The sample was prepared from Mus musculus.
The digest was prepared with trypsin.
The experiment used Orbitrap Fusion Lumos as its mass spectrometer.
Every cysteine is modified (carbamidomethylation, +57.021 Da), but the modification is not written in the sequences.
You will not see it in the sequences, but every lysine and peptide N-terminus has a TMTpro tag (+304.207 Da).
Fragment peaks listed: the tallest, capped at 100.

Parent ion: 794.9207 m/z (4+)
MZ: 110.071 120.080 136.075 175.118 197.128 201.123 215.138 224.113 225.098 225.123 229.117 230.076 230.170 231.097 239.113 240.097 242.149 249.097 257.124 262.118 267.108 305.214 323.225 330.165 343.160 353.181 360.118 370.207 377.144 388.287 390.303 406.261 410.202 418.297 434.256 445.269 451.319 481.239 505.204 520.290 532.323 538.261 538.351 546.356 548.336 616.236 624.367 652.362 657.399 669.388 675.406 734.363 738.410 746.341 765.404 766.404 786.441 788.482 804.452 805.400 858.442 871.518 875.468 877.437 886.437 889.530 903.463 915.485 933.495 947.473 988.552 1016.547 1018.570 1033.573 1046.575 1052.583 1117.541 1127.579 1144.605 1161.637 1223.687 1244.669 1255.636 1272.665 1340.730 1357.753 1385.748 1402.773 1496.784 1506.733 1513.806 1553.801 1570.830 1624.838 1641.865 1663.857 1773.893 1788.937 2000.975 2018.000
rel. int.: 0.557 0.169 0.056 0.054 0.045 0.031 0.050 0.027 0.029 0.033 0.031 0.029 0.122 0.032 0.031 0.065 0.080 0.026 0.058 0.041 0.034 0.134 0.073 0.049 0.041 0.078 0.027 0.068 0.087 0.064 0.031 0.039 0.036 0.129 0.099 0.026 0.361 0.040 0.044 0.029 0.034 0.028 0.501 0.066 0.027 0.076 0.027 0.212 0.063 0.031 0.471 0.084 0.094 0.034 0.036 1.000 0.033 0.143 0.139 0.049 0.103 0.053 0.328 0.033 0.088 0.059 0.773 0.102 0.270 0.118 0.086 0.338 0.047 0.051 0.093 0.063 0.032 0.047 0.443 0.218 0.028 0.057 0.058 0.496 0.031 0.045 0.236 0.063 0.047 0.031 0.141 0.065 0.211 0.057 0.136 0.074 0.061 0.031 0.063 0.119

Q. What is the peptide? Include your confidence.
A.
#1 EFANHLQQLQGAFNDLIEEHSK - 0.99

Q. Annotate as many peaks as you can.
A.
* 451.319 = y1
* 538.351 = y2
* 675.406 = y3
* 804.452 = y4
* 933.495 = y5
* 1046.575 = y6
* 1663.857 = y12
* 434.256 = b1
* 652.362 = b3
* 766.404 = b4
* 903.463 = b5
* 1016.547 = b6
* 1144.605 = b7
* 1272.665 = b8
* 1385.748 = b9
* 1513.806 = b10
* 1570.830 = b11
* 1641.865 = b12
* 1788.937 = b13
* 2018.000 = b15
* 657.399 = y3-H2O
* 786.441 = y4-H2O
* 915.485 = y5-H2O
* 1773.893 = y13-H2O
* 886.437 = b5-NH3
* 1127.579 = b7-NH3
* 1255.636 = b8-NH3
* 1496.784 = b10-NH3
* 1553.801 = b11-NH3
* 1624.838 = b12-NH3
* 2000.975 = b15-NH3
* 406.261 = a1
* 624.367 = a3
* 738.410 = a4
* 875.468 = a5
* 988.552 = a6
* 1244.669 = a8
* 1357.753 = a9
* 201.123 = DL-CO internal
* 225.098 = HS internal
* 229.117 = DL internal
* 230.076 = ND internal
* 239.113 = EH-CO internal
* 242.149 = LQ internal
* 249.097 = EH-H2O internal
* 257.124 = QQ internal
* 262.118 = FN internal
* 267.108 = EH internal
* 343.160 = NDL internal
* 370.207 = LQQ internal
* 377.144 = FND internal
* 110.071 = immonium H
* 120.080 = immonium F
* 305.214 = cleaved tag